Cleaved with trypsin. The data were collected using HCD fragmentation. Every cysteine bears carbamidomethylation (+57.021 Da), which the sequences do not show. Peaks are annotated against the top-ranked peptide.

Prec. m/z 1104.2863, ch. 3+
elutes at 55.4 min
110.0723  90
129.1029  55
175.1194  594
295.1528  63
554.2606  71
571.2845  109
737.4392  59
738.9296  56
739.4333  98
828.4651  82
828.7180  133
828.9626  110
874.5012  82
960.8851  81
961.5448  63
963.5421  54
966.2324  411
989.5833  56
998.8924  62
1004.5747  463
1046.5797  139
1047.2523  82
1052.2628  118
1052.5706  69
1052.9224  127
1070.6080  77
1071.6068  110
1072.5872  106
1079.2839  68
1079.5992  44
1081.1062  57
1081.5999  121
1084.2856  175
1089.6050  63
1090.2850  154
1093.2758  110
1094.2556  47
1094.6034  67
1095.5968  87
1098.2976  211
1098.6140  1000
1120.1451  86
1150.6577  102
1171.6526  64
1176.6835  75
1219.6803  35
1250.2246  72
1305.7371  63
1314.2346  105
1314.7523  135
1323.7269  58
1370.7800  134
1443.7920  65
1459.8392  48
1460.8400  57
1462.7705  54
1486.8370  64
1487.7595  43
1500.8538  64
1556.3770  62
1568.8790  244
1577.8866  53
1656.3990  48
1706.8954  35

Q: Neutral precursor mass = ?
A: A neutral mass of 3309.837 Da follows from (m/z − 1.00728) × 3.

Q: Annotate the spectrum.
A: 110.0723 imm(H), 175.1194 y_1, 295.1528 y_2-NH3, 554.2606 b_5-NH3, 571.2845 b_5, 737.4392 y_7, 738.9296 y_13^2, 739.4333 y_13^2 isotope, 874.5012 y_8, 1004.5747 y_25^3, 1070.6080 y_18^2, 1072.5872 b_9, 1081.1062 b_18^2, 1081.5999 b_18^2 isotope, 1098.2976 parent-H2O^3, 1098.6140 parent-NH3^3, 1120.1451 y_19^2, 1150.6577 y_10, 1171.6526 b_10, 1176.6835 y_20^2, 1250.2246 y_21^2, 1305.7371 y_22-NH3^2, 1314.2346 y_22^2, 1370.7800 y_23^2, 1443.7920 b_25^2, 1459.8392 y_13-NH3, 1460.8400 y_13-NH3 isotope, 1462.7705 b_12, 1568.8790 b_27^2, 1706.8954 b_14

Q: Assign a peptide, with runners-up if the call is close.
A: LGEDRIQFLVYQMLKGLRYIHAAGIIHR
Certainty: secure